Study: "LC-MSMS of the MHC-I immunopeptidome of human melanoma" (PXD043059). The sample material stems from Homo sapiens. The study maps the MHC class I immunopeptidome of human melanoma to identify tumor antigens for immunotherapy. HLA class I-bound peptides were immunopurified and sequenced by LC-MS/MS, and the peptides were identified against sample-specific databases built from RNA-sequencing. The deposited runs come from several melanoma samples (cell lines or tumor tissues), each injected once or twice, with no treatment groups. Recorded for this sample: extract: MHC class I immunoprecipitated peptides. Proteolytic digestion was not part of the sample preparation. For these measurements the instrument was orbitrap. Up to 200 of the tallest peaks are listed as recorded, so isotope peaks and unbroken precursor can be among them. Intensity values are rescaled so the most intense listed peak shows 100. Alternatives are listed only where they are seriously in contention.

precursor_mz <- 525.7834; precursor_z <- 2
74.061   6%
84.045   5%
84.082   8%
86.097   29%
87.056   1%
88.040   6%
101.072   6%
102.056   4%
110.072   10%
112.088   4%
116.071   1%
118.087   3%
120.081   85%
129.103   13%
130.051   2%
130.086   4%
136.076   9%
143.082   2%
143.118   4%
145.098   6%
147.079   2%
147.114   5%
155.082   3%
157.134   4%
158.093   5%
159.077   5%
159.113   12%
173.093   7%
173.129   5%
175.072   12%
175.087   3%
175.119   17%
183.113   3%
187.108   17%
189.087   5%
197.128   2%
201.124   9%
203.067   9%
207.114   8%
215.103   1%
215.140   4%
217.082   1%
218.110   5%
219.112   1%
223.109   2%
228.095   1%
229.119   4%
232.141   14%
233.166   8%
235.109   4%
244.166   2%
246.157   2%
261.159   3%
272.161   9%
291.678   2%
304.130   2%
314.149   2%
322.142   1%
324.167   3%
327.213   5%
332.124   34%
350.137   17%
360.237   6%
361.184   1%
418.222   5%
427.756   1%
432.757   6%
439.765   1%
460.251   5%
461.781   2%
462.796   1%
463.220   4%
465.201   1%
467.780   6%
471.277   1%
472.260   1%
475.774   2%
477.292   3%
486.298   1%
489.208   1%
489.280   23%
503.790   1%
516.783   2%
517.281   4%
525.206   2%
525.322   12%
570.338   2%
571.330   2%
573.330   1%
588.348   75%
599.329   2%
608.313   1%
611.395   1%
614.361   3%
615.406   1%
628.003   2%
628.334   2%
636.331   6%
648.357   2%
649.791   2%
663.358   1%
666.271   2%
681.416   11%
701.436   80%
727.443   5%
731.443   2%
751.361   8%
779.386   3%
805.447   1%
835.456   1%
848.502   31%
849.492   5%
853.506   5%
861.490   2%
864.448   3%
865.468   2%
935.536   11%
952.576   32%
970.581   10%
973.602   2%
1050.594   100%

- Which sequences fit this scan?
  * DSFLVERGK [confident]

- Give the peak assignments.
  84.045 is Imm-E-18, 84.082 is Imm-K-17, 86.097 is Imm-L/I, 88.040 is a1, 102.056 is Imm-E, 112.088 is Imm-R-17, 120.081 is Imm-F, 129.103 is y1-18, 130.086 is y1-17, 147.114 is y1, 175.072 is a2, 187.108 is y2-17, 201.124 is internal VE-28, 203.067 is b2, 207.114 is internal SF-28, 229.119 is internal VE, 233.166 is internal FL-28, 235.109 is internal SF, 261.159 is internal FL, 322.142 is a3, 332.124 is b3-18, 350.137 is b3, 360.237 is y3, 463.220 is b4, 489.280 is y4, 516.783 is precursor-18(2+), 570.338 is y5-18, 588.348 is y5, 701.436 is y6, 848.502 is y7, 935.536 is y8